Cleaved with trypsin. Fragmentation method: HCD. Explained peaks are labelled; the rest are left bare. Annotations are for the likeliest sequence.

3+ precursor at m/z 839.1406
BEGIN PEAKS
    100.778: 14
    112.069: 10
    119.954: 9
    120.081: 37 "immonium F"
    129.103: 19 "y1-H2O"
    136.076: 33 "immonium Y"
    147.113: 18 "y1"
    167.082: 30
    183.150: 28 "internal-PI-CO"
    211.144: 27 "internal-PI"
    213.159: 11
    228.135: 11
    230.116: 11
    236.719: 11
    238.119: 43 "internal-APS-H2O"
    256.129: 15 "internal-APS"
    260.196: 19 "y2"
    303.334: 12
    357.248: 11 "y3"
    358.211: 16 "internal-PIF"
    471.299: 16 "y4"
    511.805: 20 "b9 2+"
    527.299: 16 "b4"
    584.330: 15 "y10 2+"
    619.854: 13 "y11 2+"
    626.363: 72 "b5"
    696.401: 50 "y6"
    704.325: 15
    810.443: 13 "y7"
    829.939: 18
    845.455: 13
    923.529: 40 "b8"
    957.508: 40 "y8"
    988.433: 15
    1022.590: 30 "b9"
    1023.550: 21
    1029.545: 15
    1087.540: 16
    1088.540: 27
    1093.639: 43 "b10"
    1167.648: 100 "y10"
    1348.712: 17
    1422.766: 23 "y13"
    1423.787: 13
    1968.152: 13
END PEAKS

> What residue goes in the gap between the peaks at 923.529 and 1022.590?
They sit 99.061 apart, and that matches valine (V) (residue mass 99.068).

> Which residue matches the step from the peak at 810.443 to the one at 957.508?
Gap of 147.065 observed, consistent with residue mass 147.068 for phenylalanine (F).

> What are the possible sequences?
YIIHVPTVVAPSAPIFNPQNPLK
Estimated confidence: secure, 99%

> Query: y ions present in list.
y1, y2, y3, y4, y6, y7, y8, y10, y11 and y13.